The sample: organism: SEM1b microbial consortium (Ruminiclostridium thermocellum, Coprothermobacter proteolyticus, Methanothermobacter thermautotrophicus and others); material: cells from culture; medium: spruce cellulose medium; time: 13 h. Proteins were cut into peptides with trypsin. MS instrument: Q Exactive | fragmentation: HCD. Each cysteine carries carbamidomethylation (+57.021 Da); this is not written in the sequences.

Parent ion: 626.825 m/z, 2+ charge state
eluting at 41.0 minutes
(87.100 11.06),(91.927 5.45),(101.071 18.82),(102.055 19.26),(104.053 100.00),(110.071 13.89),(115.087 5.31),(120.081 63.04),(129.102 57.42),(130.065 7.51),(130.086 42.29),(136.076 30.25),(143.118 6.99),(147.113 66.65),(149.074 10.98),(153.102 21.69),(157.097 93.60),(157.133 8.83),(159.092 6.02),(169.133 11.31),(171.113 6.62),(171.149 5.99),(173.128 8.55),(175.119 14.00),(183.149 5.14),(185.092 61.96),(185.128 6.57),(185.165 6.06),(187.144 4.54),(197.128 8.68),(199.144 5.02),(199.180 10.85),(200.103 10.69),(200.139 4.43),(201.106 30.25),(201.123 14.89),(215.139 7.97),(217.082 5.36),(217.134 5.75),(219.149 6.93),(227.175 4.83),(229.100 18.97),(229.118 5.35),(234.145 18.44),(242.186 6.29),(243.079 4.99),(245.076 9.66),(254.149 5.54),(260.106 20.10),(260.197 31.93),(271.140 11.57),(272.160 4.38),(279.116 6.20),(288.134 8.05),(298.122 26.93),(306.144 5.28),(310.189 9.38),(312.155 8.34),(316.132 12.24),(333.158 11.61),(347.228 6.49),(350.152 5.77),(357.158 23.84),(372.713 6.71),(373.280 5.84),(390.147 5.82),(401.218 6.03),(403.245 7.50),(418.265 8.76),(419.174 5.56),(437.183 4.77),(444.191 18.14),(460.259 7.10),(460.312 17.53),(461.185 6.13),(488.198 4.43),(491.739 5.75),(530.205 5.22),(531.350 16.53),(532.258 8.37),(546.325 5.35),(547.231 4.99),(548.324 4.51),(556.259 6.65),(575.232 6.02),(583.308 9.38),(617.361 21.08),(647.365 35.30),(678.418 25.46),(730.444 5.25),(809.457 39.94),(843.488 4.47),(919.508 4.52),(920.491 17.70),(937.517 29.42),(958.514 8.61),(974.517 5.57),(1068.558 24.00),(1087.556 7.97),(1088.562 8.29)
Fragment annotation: 147.113 -> y1 +K; 260.197 -> y2 +I; 373.280 -> y3 +I; 460.312 -> y4 +S; 531.350 -> y5 +A; 678.418 -> y6 +F; 809.457 -> y7 +M; 937.517 -> y8 +Q; 1068.558 -> y9 +M; 583.308 -> y10++ +P; 185.092 -> b2 +SP; 316.132 -> b3 +M; 444.191 -> b4 +Q; 575.232 -> b5 +M; 129.102 -> y1-H2O; 130.086 -> y1-NH3; 242.186 -> y2-H2O; 919.508 -> y8-H2O; 920.491 -> y8-NH3; 460.259 -> y8-H2O++; 298.122 -> b3-H2O; 157.097 -> a2; 288.134 -> a3; 173.128 -> int(SI-CO); 199.180 -> int(II-CO); 201.106 -> int(PM-CO); 201.123 -> int(SI); 227.175 -> int(II); 229.100 -> int(PM); 254.149 -> int(ASI-H2O); 260.106 -> int(MQ); 272.160 -> int(ASI); 279.116 -> int(MF); 306.144 -> int(FAS); 350.152 -> int(MFA); 357.158 -> int(PMQ); 437.183 -> int(MFAS); 488.198 -> int(PMQM); 101.071 -> immonium Q; 104.053 -> immonium M; 120.081 -> immonium F
Candidate: SPMQMFASIIK
Assignment confidence: confident, 99%
Elemental formula: C56H93N13O15S2
Calculated monoisotopic mass: 1251.6356 Da
Source protein: Hydrogenase, Fe-only (Cthe_0430, A3DCI9)
Species: Acetivibrio thermocellus
Stretches of unproven order: none